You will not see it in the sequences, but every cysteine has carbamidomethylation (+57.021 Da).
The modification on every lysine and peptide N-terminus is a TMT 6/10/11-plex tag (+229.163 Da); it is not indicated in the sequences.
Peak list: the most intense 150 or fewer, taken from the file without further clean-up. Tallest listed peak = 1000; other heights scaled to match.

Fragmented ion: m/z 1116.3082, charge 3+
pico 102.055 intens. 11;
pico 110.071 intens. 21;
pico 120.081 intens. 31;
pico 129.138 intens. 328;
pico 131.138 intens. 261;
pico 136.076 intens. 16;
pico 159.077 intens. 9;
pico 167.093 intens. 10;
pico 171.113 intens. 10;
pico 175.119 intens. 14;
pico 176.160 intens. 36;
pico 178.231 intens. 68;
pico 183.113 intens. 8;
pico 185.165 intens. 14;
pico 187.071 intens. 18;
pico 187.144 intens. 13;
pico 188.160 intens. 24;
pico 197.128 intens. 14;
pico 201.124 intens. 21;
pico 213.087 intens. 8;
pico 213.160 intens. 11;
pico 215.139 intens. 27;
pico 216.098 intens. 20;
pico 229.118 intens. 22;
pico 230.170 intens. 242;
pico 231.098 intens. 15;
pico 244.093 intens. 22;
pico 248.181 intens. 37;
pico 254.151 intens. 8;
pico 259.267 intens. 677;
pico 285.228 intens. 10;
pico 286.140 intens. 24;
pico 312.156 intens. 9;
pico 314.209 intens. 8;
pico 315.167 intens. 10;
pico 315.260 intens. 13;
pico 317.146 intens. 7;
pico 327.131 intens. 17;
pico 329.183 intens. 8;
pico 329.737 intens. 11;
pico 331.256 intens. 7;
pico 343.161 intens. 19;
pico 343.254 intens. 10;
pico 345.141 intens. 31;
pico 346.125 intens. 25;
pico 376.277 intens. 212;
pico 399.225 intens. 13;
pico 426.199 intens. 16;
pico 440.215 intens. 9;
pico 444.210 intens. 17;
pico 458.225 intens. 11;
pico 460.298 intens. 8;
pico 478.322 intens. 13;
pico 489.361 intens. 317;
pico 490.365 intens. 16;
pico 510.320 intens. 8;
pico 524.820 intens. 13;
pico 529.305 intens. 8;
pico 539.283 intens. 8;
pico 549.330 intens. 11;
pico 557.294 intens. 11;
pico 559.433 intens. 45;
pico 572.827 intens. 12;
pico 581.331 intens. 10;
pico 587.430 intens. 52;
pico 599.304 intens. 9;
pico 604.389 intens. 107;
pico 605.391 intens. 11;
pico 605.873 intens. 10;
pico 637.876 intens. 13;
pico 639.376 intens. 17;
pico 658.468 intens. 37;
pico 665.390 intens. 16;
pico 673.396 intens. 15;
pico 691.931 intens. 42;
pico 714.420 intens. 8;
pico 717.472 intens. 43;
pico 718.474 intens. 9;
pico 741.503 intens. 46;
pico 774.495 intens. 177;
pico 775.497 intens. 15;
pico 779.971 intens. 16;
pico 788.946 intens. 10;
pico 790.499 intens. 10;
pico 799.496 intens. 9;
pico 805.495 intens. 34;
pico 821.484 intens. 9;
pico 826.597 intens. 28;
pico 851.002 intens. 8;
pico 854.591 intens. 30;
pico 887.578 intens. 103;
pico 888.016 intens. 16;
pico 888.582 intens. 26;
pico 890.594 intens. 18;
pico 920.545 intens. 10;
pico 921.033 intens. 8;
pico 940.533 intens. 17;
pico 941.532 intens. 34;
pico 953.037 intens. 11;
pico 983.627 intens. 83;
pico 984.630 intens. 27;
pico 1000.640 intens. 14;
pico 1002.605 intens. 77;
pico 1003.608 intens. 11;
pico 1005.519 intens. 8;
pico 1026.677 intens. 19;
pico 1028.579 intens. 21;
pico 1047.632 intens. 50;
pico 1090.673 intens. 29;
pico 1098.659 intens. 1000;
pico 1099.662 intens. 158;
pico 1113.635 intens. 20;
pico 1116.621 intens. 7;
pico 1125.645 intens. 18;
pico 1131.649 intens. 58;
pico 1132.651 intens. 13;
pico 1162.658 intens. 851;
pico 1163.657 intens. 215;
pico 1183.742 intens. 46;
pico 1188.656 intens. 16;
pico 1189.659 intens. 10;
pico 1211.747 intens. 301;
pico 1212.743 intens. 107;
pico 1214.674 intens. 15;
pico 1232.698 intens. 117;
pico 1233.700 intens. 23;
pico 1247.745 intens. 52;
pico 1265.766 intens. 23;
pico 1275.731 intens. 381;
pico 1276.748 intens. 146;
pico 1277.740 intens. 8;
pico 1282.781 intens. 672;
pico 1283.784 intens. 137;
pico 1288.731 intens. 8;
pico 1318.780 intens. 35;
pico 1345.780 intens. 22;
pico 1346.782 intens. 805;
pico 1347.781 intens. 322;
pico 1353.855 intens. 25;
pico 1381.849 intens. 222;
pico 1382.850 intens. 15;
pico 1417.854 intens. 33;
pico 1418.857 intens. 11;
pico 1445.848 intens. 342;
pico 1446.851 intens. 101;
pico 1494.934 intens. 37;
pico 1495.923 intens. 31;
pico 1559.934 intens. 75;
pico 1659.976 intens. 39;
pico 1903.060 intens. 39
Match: KAM[+15.9949]LEDIAVLTGGEVITEDLGLDLK, probability 99%
Calculated mass: 3345.8925 Da | Explained intensity: 82% | Cleavages seen: 21 of 24 | Protein match: Chaperonin GroEL (groEL, P28598) | Taxon: Bacillus subtilis
Ion assignments:
mz,ion
102.055,imm E
129.138,reporter ion
131.138,reporter ion
159.077,TG internal
171.113,AV internal
185.165,VL-CO internal
187.071,GE internal
187.144,LT-CO internal
197.128,LT-H2O internal
201.124,DI-CO internal
213.087,TE-H2O internal
213.160,VL internal
215.139,LT internal
216.098,TGG internal
229.118,DI internal
230.170,cleaved tag
231.098,TE internal
244.093,GGE internal
286.140,GEV internal
314.209,VLT internal
329.183,LTGG internal
329.737,b2^2
343.161,GGEV internal
345.141,TGGE internal
346.125,TED internal
376.277,y1
399.225,DIAV internal
489.361,y2
490.365,y2 isotope
559.433,a1
572.827,b6-H2O^2
587.430,b1
604.389,y3
605.391,y3 isotope
658.468,b2
673.396,y10^2
714.420,b9-H2O^2
717.472,y4
718.474,y4 isotope
741.503,b3-CH4SO
774.495,y5
775.497,y5 isotope
779.971,b10^2
805.495,b3
821.484,b11-H2O^2
854.591,b4-CH4SO
887.578,y6
888.582,y6 isotope
983.627,b5-CH4SO
984.630,b5-CH4SO isotope
1002.605,y7
1003.608,y7 isotope
1047.632,b5
1098.659,b6-CH4SO
1099.662,b6-CH4SO isotope
1113.635,y8-H2O
1131.649,y8
1132.651,y8 isotope
1162.658,b6
1163.657,b6 isotope
1211.747,b7-CH4SO
1212.743,b7-CH4SO isotope
1232.698,y9
1233.700,y9 isotope
1247.745,a7
1275.731,b7
1282.781,b8-CH4SO
1283.784,b8-CH4SO isotope
1318.780,a8
1345.780,y10
1346.782,b8
1347.781,b8 isotope
1381.849,b9-CH4SO
1382.850,b9-CH4SO isotope
1417.854,a9
1418.857,a9 isotope
1445.848,b9
1446.851,b9 isotope
1494.934,b10-CH4SO
1659.976,b11
1903.060,b14

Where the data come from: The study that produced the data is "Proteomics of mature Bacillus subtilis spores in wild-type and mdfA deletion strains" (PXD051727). Sample source (organism): Bacillus subtilis PY79. Sample details: strain: PY79; material: mature spores; extract: high pH reversed-phase peptide fraction; fraction: 5. The proteins had been digested by trypsin. The instrument used was Orbitrap Fusion.